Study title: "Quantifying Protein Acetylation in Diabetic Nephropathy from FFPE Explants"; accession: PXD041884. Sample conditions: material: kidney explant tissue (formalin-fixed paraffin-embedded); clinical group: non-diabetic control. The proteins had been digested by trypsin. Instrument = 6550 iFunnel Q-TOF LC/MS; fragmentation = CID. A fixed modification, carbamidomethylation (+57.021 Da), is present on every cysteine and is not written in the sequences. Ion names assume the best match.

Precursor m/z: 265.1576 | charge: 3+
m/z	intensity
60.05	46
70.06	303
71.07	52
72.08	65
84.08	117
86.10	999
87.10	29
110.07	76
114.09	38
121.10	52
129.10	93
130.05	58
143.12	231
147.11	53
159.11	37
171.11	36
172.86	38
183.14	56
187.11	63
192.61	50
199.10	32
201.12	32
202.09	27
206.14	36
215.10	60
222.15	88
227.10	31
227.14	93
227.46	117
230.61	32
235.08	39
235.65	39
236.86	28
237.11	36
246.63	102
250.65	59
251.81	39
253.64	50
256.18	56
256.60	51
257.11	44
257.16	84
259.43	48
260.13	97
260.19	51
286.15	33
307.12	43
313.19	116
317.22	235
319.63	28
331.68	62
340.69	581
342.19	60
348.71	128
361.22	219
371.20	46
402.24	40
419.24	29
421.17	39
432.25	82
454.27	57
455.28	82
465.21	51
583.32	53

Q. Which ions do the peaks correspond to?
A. 70.06 imm. P | 71.07 imm. P isotope | 84.08 imm. K-NH3 | 86.10 imm. L/I | 110.07 imm. H | 129.10 y1-H2O | 227.46 y6³⁺ | 260.19 y2 | 340.69 y6²⁺ | 454.27 y4 | 583.32 y5

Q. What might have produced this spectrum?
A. {"LPEGHLK": 0.90}